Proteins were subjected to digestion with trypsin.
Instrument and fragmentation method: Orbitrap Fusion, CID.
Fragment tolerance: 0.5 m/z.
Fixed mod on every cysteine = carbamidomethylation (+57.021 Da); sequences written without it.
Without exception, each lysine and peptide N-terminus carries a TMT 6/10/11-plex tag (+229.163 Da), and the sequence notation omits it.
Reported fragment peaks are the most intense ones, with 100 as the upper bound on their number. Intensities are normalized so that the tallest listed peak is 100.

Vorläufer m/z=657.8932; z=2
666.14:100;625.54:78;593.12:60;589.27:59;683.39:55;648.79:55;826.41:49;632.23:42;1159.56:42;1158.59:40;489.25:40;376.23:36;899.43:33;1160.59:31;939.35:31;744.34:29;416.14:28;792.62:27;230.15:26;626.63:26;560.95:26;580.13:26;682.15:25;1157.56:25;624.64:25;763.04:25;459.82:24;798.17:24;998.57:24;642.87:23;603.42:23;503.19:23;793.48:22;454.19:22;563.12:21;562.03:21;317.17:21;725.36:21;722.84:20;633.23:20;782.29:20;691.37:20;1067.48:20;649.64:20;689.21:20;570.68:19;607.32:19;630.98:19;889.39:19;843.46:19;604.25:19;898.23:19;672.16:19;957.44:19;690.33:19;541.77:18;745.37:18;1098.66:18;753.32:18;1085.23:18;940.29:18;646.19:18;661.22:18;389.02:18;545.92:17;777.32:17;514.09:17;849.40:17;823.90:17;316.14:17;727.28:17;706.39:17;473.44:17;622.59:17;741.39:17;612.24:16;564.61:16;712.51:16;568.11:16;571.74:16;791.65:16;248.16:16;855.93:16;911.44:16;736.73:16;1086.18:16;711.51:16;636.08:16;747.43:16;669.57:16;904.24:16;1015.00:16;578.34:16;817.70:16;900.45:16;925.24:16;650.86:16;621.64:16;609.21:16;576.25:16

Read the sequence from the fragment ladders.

Given a precursor m/z of 657.8932 and a charge of 2+, the neutral mass equals 1313.772 Da.

y series, C-terminal end first, starting from the mass of water plus a proton (19.018):
y1 376.23: +357.21 = K(+229.16)
y2 489.25: +113.02 = L/I
y4 683.39: +194.14 = a gap consistent with G + H, or P + P
y6 899.43: +216.04 = a gap consistent with D + T, or E + S
y7 998.57: +99.14 = V
End of the y ladder to MH+: 316.21 = S with the terminal +229.16

For the b series, read from the N-terminus and start from a proton (1.007):
b1 317.17: +316.16 = S with the terminal +229.16
b2 416.14: +98.97 = V
b3 503.19: +87.05 = S
b4 632.23: +129.04 = E
b5 689.21: +56.98 = G
b6 826.41: +137.20 = H
b7 939.35: +112.94 = L/I
From the last b ion to the whole peptide (MH+ - H2O): 357.42 = K(+229.16)

Answer: the peptide is SVSEGHLK, with calculated mass 1313.771 Da. The steps do not tell L from I, so the letters chosen there are not shown by the ladders.

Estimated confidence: very high, 99%
Ions assigned: [(317.17, "b1"), (376.23, "y1"), (416.14, "b2"), (489.25, "y2"), (503.19, "b3"), (632.23, "b4"), (633.23, "b4 M+1"), (648.79, "precursor-18^2"), (683.39, "y4"), (689.21, "b5"), (826.41, "b6"), (899.43, "y6"), (900.45, "y6 M+1"), (939.35, "b7"), (940.29, "b7 M+1"), (998.57, "y7")]